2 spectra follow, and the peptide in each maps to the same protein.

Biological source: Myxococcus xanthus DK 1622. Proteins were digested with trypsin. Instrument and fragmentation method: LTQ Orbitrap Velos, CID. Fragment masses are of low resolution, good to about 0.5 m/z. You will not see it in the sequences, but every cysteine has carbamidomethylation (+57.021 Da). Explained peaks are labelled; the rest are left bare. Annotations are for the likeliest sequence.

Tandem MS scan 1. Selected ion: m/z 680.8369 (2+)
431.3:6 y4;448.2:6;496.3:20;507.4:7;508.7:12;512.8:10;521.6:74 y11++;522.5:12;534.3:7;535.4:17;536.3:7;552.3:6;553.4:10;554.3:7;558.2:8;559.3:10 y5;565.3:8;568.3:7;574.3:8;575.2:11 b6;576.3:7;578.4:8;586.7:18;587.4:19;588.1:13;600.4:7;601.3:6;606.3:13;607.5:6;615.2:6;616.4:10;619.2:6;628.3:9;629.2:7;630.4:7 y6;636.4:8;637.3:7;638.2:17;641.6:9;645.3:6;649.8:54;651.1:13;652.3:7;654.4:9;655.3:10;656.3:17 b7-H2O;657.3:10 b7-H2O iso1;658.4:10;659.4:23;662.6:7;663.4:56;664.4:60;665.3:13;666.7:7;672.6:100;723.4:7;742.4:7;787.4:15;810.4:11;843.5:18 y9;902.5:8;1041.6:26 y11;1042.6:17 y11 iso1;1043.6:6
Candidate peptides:
1. TSMPTGVGAQAANR (0.99)

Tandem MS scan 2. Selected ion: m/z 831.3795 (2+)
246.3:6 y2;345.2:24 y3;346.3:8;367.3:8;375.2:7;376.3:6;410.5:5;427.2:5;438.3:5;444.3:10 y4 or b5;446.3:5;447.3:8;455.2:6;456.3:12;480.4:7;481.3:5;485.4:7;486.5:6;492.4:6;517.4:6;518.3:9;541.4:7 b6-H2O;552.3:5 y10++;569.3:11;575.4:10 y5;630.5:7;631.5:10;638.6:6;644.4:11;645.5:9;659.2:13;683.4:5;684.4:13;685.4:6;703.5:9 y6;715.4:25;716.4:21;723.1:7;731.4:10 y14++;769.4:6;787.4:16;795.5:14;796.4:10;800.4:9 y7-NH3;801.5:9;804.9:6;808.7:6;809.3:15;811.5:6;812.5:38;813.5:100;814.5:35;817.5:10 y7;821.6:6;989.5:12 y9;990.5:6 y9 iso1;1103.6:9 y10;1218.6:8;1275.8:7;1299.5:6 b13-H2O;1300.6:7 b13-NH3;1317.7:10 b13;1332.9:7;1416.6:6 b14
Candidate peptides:
1. VTEGGDNGDNQMVVAR (0.99)

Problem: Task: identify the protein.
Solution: Conserved domain protein (MXAN_5024, Q1D2E4).

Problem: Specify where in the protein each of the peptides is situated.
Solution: TSMPTGVGAQAANR (183-196), VTEGGDNGDNQMVVAR (428-443).

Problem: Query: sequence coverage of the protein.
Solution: 6%, that is 30 of 493 residues.